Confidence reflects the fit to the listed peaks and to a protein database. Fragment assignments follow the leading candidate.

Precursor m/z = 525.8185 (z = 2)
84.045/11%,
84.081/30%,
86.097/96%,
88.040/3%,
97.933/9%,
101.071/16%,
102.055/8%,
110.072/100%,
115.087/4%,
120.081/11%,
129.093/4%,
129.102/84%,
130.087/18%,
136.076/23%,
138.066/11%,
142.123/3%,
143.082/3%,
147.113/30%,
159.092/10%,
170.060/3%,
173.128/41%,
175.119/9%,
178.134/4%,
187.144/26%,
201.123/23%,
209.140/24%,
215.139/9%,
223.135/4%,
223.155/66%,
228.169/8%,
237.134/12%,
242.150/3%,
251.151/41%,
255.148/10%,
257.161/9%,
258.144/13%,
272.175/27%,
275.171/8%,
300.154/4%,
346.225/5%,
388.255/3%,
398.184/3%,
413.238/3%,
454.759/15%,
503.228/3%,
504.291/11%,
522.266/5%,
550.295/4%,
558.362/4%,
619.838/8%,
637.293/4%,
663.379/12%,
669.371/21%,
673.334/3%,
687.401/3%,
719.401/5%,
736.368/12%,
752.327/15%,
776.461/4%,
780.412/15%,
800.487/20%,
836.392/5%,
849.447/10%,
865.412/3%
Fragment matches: 147.113 = y1 +K; 275.171 = y2 +Q; 388.255 = y3 +L; 558.362 = y5 +GL; 687.401 = y6 +E; 800.487 = y7 +L; 251.151 = b2 +HI; 550.295 = b5 +LEG; 663.379 = b6 +L; 776.461 = b7 +L; 129.102 = y1-H2O; 130.087 = y1-NH3; 257.161 = y2-H2O; 258.144 = y2-NH3; 346.225 = b3-H2O; 223.155 = a2; 242.150 = LQ internal; 300.154 = LEG internal; 413.238 = ILEG internal; 84.045 = imm E-H2O; 84.081 = imm K-NH3; 86.097 = imm L/I; 101.071 = imm Q; 102.055 = imm E; 110.072 = imm H
Peptide: HILEGLLQK
ID confidence: 0.99
PTMs: none | Formula: C48H83N13O13 | Calculated monoisotopic mass: 1049.6233 Da | Mass error: -0.8 ppm | Explained intensity: 59% | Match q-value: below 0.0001 | Protein's organism: Nematostella vectensis

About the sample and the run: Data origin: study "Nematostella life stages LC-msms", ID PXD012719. Origin (species): Nematostella vectensis. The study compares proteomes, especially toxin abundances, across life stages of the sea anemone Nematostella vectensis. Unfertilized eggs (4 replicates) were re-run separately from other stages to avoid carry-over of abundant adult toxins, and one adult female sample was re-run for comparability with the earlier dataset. Cleaved with trypsin. Data were collected with HCD fragmentation on Q Exactive.